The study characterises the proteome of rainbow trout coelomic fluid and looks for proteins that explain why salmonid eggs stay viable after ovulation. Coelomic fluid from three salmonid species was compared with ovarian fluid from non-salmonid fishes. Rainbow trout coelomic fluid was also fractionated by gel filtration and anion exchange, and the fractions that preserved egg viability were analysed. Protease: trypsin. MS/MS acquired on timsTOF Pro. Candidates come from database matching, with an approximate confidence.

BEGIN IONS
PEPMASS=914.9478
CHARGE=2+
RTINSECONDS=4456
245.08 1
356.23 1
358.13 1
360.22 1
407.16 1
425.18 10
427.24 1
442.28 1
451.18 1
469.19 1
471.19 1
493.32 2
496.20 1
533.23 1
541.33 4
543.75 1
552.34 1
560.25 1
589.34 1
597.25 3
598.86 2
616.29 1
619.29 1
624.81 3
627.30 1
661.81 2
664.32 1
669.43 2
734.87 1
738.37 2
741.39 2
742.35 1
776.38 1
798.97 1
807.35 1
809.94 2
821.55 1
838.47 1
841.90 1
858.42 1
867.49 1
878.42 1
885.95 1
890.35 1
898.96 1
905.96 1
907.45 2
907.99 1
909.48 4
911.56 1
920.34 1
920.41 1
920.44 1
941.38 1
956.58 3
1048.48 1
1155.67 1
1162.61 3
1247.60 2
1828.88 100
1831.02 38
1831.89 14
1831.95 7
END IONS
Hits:
- (pyro)-QIEDISHNPSFAFNVK, 0.90
Calculated mass: 1827.8792 Da; Error: +1.0 ppm; Bond coverage: 7 of 15
Fragment matches:
* 360.22 = y3
* 909.48 = y8
* 1247.60 = y11
* 738.37 = y13++
* 469.19 = b4
* 920.41 = b8
* 661.81 = b12++
* 841.90 = b15++
* 451.18 = b4-H2O
* 543.75 = b10-H2O++
* 905.96 = prec-H2O++
* 1828.88 = prec